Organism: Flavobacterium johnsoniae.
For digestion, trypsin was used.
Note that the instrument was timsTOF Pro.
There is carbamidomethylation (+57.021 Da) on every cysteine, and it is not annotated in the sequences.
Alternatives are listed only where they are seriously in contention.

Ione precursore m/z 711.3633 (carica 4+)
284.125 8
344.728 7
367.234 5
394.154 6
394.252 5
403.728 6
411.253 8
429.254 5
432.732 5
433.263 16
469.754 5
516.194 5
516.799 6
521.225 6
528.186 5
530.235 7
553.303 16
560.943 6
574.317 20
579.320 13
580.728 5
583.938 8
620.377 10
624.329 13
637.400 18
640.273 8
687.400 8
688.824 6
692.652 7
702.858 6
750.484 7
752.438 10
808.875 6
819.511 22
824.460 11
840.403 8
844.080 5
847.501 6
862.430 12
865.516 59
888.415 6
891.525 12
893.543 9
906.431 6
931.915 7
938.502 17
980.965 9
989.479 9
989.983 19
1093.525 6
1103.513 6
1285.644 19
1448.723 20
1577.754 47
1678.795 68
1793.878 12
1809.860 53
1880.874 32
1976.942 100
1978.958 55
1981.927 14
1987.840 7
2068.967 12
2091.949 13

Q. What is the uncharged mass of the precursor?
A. Neutral mass: 2841.424 Da; formula: (m/z − 1.00728) × 4.

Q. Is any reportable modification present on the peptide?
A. No, none.

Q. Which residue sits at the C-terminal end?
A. The residue is lysine (K).

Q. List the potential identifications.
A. LKAPLNLDPAMTEYEFANHIQELGK
How sure: confident

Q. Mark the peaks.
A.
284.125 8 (DPA internal)
344.728 7 (none)
367.234 5 (b7-NH3^2)
394.154 6 (none)
394.252 5 (none)
403.728 6 (y7-H2O^2)
411.253 8 (none)
429.254 5 (none)
432.732 5 (none)
433.263 16 (b8^2)
469.754 5 (y8^2)
516.194 5 (none)
516.799 6 (none)
521.225 6 (none)
528.186 5 (none)
530.235 7 (none)
553.303 16 (none)
560.943 6 (none)
574.317 20 (y5)
579.320 13 (none)
580.728 5 (none)
583.938 8 (none)
620.377 10 (b6-NH3)
624.329 13 (none)
637.400 18 (b6)
640.273 8 (none)
687.400 8 (y6)
688.824 6 (none)
692.652 7 (none)
702.858 6 (none)
750.484 7 (b7)
752.438 10 (none)
808.875 6 (none)
819.511 22 (none)
824.460 11 (y7)
840.403 8 (none)
844.080 5 (y22^3)
847.501 6 (b8-H2O)
862.430 12 (none)
865.516 59 (b8)
888.415 6 (none)
891.525 12 (none)
893.543 9 (none)
906.431 6 (none)
931.915 7 (none)
938.502 17 (y8)
980.965 9 (y17-NH3^2)
989.479 9 (y17^2)
989.983 19 (y17^2+i)
1093.525 6 (none)
1103.513 6 (y19^2)
1285.644 19 (y11)
1448.723 20 (y12)
1577.754 47 (y13)
1678.795 68 (y14)
1793.878 12 (none)
1809.860 53 (y15)
1880.874 32 (y16)
1976.942 100 (none)
1978.958 55 (none)
1981.927 14 (none)
1987.840 7 (none)
2068.967 12 (none)
2091.949 13 (none)

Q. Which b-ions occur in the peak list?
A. b6, b7 and b8.

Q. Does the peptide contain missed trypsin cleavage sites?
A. Missed sites: 1, after K2.